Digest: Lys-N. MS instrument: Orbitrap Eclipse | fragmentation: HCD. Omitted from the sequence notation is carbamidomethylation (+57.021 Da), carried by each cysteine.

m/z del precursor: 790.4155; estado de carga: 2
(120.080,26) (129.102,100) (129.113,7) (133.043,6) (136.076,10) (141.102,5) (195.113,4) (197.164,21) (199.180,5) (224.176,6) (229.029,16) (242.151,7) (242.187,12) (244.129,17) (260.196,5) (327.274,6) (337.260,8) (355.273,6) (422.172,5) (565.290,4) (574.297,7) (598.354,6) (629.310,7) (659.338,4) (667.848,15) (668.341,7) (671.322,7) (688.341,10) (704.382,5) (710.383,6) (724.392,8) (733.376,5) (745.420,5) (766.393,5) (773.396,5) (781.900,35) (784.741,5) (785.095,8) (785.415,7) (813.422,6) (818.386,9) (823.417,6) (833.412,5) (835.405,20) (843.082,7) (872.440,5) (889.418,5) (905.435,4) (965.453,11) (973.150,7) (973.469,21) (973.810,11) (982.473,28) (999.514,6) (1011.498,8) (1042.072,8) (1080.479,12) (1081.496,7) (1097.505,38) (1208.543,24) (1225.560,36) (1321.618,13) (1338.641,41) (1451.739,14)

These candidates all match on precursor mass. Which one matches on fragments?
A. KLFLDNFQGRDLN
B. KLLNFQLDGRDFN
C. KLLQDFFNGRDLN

Answer: C

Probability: 99%
Peak annotations: 574.297: y5, 688.341: y6, 835.405: y7, 982.473: y8, 1097.505: y9, 1225.560: y10, 1338.641: y11, 1451.739: y12, 242.187: b2, 355.273: b3, 598.354: b5, 745.420: b6, 667.848: b11^2, 724.392: b12^2, 671.322: y6-NH3, 818.386: y7-NH3, 965.453: y8-NH3, 1080.479: y9-NH3, 1208.543: y10-NH3, 1321.618: y11-NH3, 224.176: b2-H2O, 337.260: b3-H2O, 659.338: b11-NH3^2, 327.274: a3, 781.900: precursor-NH3^2, 242.151: internal LQ, 120.080: immonium F, 129.113: immonium R